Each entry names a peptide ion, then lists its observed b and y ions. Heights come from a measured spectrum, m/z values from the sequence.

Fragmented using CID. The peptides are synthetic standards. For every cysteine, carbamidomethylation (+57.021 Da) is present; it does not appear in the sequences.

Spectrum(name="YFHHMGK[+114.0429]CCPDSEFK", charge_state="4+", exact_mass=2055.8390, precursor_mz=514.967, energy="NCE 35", data=[(147.113, 1, "y1"), (255.632, 1, "y4^2"), (258.444, 4, "b6^3"), (293.132, 5, "b4^2"), (294.181, 42, "y2"), (311.139, 8, "b2"), (313.145, 2, "y5^2"), (339.157, 2, "b7^3"), (358.652, 4, "b5^2"), (361.671, 20, "y6^2"), (387.163, 2, "b6^2"), (392.501, 6, "b8^3"), (423.224, 6, "y3"), (428.850, 5, "y9^3"), (441.687, 15, "y7^2"), (445.844, 39, "b9^3"), (447.857, 6, "y10^3"), (448.198, 12, "b3"), (478.195, 14, "b10^3"), (491.537, 20, "y11^3"), (508.232, 8, "b7^2"), (510.256, 4, "y4"), (521.702, 2, "y8^2"), (537.223, 8, "y12^3"), (545.548, 7, "b12^3"), (582.910, 100, "y13^3"), (585.257, 7, "b4"), (588.247, 29, "b8^2"), (625.283, 13, "y5"), (631.932, 25, "y14^3"), (637.585, 4, "b14^3"), (642.771, 7, "y9^2"), (668.263, 33, "b9^2"), (671.282, 15, "y10^2"), (716.297, 4, "b5"), (722.336, 43, "y6"), (736.802, 5, "y11^2"), (774.302, 6, "b11^2"), (805.331, 4, "y12^2"), (817.818, 2, "b12^2"), (873.861, 2, "y13^2"), (882.366, 9, "y7")])

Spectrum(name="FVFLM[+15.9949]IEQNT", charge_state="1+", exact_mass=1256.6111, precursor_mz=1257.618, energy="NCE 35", data=[(507.297, 1, "b4"), (604.294, 1, "y5"), (654.332, 11, "b5"), (751.329, 2, "y6"), (767.416, 20, "b6"), (864.413, 4, "y7"), (896.459, 29, "b7"), (1011.482, 8, "y8"), (1024.517, 40, "b8"), (1110.550, 6, "y9"), (1138.560, 100, "b9")])

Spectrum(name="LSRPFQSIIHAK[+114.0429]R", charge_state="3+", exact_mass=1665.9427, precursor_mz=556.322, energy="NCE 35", data=[(175.119, 5, "y1"), (201.123, 1, "b2"), (209.132, 1, "y2^2"), (227.642, 1, "b4^2"), (244.651, 3, "y3^2"), (313.180, 42, "y4^2"), (357.224, 6, "b3"), (365.206, 6, "b6^2"), (369.722, 21, "y5^2"), (408.722, 21, "b7^2"), (417.257, 18, "y2"), (426.264, 6, "y6^2"), (454.277, 2, "b4"), (465.264, 24, "b8^2"), (469.780, 6, "y7^2"), (488.294, 61, "y3"), (521.806, 15, "b9^2"), (533.809, 5, "y8^2"), (590.335, 28, "b10^2"), (601.346, 4, "b5"), (607.344, 1, "y9^2"), (625.353, 100, "y4"), (625.854, 38, "b11^2"), (655.870, 16, "y10^2"), (729.404, 7, "b6"), (733.921, 3, "y11^2"), (738.437, 49, "y5"), (746.923, 12, "b12^2"), (777.437, 7, "y12^2"), (816.436, 19, "b7"), (851.521, 5, "y6"), (929.520, 29, "b8"), (938.553, 4, "y7"), (1042.604, 19, "b9")])

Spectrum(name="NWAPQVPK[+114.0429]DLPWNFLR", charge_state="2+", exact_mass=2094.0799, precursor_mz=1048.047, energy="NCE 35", data=[(372.167, 5, "b3"), (435.271, 2, "y3"), (549.314, 2, "y4"), (597.278, 1, "b5"), (680.854, 2, "b11^2"), (696.346, 9, "b6"), (700.378, 15, "y10^2"), (735.394, 1, "y5"), (749.912, 6, "y11^2"), (813.941, 1, "y12^2"), (832.446, 23, "y6"), (862.468, 100, "y13^2"), (897.986, 33, "y14^2"), (904.449, 2, "b14^2"), (945.531, 14, "y7"), (991.026, 8, "y15^2"), (1035.537, 1, "b8"), (1060.557, 4, "y8"), (1150.564, 5, "b9"), (1263.648, 6, "b10"), (1302.695, 1, "y9"), (1360.701, 1, "b11"), (1399.748, 69, "y10"), (1498.817, 7, "y11"), (1723.928, 15, "y13"), (1920.976, 1, "b15")])

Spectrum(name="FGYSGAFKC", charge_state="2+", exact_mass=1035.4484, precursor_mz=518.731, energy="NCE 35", data=[(179.048, 24, "y1"), (205.097, 12, "b2"), (263.128, 5, "y4^2"), (307.143, 20, "y2"), (335.155, 1, "y6^2"), (368.160, 22, "b3"), (416.687, 28, "y7^2"), (429.711, 11, "b8^2"), (445.197, 8, "y8^2"), (454.212, 67, "y3"), (455.193, 30, "b4"), (512.214, 7, "b5"), (525.249, 6, "y4"), (582.270, 76, "y5"), (583.251, 34, "b6"), (669.302, 100, "y6"), (730.320, 18, "b7"), (832.366, 36, "y7"), (858.414, 58, "b8"), (889.387, 22, "y8")])

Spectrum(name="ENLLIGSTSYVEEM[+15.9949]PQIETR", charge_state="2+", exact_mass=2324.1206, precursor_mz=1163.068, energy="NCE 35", data=[(357.177, 2, "b3"), (405.209, 10, "y3"), (470.261, 6, "b4"), (518.293, 4, "y4"), (583.345, 7, "b5"), (640.366, 2, "b6"), (646.352, 2, "y5"), (727.398, 3, "b7"), (743.405, 100, "y6"), (828.446, 3, "b8"), (871.899, 1, "y15^2"), (890.440, 34, "y7"), (915.478, 3, "b9"), (928.441, 7, "y16^2"), (984.983, 6, "y17^2"), (1019.483, 24, "y8"), (1041.525, 4, "y18^2"), (1078.542, 4, "b10"), (1098.546, 2, "y19^2"), (1148.525, 43, "y9"), (1177.610, 5, "b11"), (1247.594, 32, "y10"), (1306.652, 8, "b12"), (1410.657, 17, "y11"), (1435.695, 10, "b13"), (1497.689, 20, "y12"), (1582.730, 23, "b14"), (1598.737, 9, "y13"), (1679.783, 2, "b15"), (1685.769, 7, "y14"), (1742.790, 33, "y15"), (1807.842, 2, "b16"), (1855.874, 6, "y16"), (1920.926, 8, "b17")])

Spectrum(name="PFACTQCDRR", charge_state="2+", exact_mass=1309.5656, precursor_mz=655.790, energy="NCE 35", data=[(245.128, 8, "b2"), (316.166, 11, "b3"), (331.220, 59, "y2"), (418.196, 3, "y6^2"), (446.247, 3, "y3"), (476.196, 5, "b4"), (498.211, 7, "y7^2"), (533.729, 12, "y8^2"), (568.734, 4, "b9^2"), (577.244, 8, "b5"), (606.278, 8, "y4"), (607.264, 33, "y9^2"), (705.302, 5, "b6"), (734.336, 1, "y5"), (835.384, 1, "y6"), (865.333, 3, "b7"), (980.360, 100, "b8"), (1136.461, 16, "b9")])

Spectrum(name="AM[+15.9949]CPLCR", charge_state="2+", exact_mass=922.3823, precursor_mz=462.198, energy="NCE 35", data=[(175.119, 5, "y1"), (219.080, 24, "b2"), (335.150, 6, "y2"), (353.162, 11, "y5^2"), (379.110, 25, "b3"), (426.680, 10, "y6^2"), (448.234, 3, "y3"), (545.286, 57, "y4"), (589.247, 4, "b5"), (705.317, 100, "y5"), (749.278, 7, "b6")])

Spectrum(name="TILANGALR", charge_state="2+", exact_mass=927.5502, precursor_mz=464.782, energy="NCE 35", data=[(175.119, 2, "y1"), (215.139, 33, "b2"), (288.203, 2, "y2"), (328.223, 10, "b3"), (357.716, 15, "y7^2"), (359.240, 2, "y3"), (399.260, 6, "b4"), (414.259, 1, "y8^2"), (416.262, 6, "y4"), (513.303, 2, "b5"), (530.305, 15, "y5"), (601.342, 24, "y6"), (714.426, 100, "y7")])